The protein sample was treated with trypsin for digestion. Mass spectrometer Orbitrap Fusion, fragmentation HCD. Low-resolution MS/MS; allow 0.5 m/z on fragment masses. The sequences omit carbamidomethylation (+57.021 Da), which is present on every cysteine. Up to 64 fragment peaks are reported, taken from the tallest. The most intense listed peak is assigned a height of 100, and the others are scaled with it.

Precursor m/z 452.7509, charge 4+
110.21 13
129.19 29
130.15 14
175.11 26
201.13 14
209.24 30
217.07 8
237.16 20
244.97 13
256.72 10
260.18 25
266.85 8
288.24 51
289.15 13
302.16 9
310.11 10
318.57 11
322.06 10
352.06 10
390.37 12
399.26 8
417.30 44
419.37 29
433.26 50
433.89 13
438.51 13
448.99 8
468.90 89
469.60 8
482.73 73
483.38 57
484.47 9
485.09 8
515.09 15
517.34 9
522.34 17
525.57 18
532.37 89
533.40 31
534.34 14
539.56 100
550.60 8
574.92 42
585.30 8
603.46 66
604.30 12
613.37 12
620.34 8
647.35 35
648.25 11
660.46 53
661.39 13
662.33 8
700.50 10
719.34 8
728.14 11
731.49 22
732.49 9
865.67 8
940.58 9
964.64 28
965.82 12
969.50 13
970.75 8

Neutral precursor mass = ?
The calculation (m/z − 1.00728) × 4 returns 1806.974 Da.

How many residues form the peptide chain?
16 residues in total.

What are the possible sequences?
HVDLRPFVLAGADEIR (very strong, 99%)

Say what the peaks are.
175.11	y1
288.24	y2
417.30	y3
532.37	y4
266.85	y4 2+
660.46	y6
731.49	y7
237.16	b2
865.67	b7
433.26	b7 2+
964.64	b8
482.73	b8 2+
539.56	b9 2+
574.92	b10 2+
700.50	b6-H2O
209.24	a2
603.46	y5 or b11 2+
533.40	y4 13C
661.39	y6 13C
732.49	y7 13C
965.82	b8 13C

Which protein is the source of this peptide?
Circularly permuted type 2 ATP-grasp protein (BK022_10335, A0A1S1P613), residues 430 to 445.

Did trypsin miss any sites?
It has none.

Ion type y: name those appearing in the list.
y1, y2, y3, y4, y6 and y7.

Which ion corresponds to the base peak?
m/z 539.56 is due to b9 2+, that is, the first 9 residues (HVDLRPFVL), charge 2+.